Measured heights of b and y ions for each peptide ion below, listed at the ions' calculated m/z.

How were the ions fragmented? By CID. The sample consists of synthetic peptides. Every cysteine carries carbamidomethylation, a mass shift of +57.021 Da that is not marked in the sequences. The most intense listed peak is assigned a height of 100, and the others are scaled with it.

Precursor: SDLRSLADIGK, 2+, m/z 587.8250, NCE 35
204.13 4 y2
317.22 19 y3
432.25 1 y4
472.25 1 b4
486.80 100 y9++
559.28 1 b5
703.40 1 y7
743.40 2 b7
858.43 27 b8
859.50 6 y8
971.52 7 b9
972.58 2 y9
1028.54 4 b10

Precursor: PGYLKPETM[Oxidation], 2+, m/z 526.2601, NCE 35
155.08 9 b2
166.05 14 y1
267.10 18 y2
311.15 2 y5++
318.14 56 b3
328.69 3 b6++
367.69 3 y6++
393.21 3 b7++
396.14 2 y3
431.23 45 b4
443.74 16 b8++
449.22 7 y7++
477.73 3 y8++
493.20 100 y4
559.32 46 b5
621.29 80 y5
656.38 4 b6
734.38 62 y6
785.42 21 b7
886.47 41 b8
897.44 47 y7
954.46 55 y8

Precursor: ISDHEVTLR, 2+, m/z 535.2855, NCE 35
175.12 5 y1
201.12 2 b2
288.20 3 y2
341.16 2 b6++
377.71 58 y6++
389.25 14 y3
435.23 42 y7++
453.21 8 b4
478.74 100 y8++
488.32 30 y4
582.25 10 b5
617.36 41 y5
681.32 7 b6
754.42 14 y6
782.37 3 b7
869.45 14 y7
895.45 4 b8
956.48 7 y8

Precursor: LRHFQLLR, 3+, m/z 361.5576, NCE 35
175.12 13 y1
201.15 2 y3++
204.13 9 b3++
265.18 1 y4++
270.19 14 b2
277.66 10 b4++
288.20 26 y2
338.71 40 y5++
341.69 72 b5++
398.23 8 b6++
401.29 100 y3
407.25 87 b3
454.78 3 b7++
485.29 12 y7++
529.35 39 y4
554.32 16 b4
676.41 7 y5
682.38 4 b5

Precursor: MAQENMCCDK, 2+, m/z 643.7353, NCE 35
203.08 5 b2
262.14 9 y2
331.14 16 b3
357.12 3 y5++
414.15 5 y6++
422.17 34 y3
460.19 22 b4
478.67 2 y7++
542.70 100 y8++
574.23 13 b5
578.22 45 y9++
582.20 97 y4
705.27 16 b6
713.24 42 y5
827.28 73 y6
865.30 8 b7
956.33 72 y7
1025.33 4 b8
1084.39 27 y8
1140.36 12 b9
1155.42 9 y9

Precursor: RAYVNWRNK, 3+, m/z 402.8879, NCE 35
147.11 3 y1
228.15 3 b2
261.16 2 y2
302.66 11 b5++
359.19 12 y5++
391.21 100 b3
417.26 8 y3
473.75 14 b7++
490.28 27 b4
525.78 4 y8++
530.78 34 b8++
603.34 16 y4
604.32 15 b5
717.38 7 y5

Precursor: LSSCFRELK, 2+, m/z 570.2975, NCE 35
201.12 6 b2
260.20 40 y2
389.24 6 y3
426.72 8 y6++
440.70 4 b7++
448.19 2 b4
470.24 72 y7++
497.24 4 b8++
513.76 50 y8++
545.34 10 y4
595.25 1 b5
692.41 15 y5
751.36 7 b6
852.44 20 y6
880.40 100 b7
939.47 26 y7
993.48 55 b8
1026.50 9 y8